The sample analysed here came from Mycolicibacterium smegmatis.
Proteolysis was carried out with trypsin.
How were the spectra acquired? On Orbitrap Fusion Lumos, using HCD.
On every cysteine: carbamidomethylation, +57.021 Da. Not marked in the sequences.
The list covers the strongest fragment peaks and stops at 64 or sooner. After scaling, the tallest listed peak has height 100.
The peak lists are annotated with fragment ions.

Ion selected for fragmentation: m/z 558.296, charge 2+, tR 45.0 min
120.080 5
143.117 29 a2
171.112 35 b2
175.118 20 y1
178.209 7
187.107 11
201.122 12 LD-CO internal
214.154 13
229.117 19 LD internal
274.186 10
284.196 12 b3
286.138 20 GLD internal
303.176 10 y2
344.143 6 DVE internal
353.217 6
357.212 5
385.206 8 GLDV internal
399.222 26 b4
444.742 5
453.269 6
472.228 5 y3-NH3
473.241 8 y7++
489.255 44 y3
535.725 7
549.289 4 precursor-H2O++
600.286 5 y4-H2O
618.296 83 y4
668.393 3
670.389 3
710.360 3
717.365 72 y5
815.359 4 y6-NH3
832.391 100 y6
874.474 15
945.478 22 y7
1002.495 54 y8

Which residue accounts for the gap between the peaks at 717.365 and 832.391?
A difference of 115.026 is observed; it matches aspartate (D), residue mass 115.027.

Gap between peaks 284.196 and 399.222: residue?
The gap is 115.026, which matches aspartate (D), residue mass 115.027.

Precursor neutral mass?
Result 1114.577 Da; calc: (m/z − 1.00728) × 2.

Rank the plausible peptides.
- LGLDVEWQR: confident

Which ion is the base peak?
The peak at m/z 832.391 is the ion y6, which here means the last 6 residues (DVEWQR), charge 1+.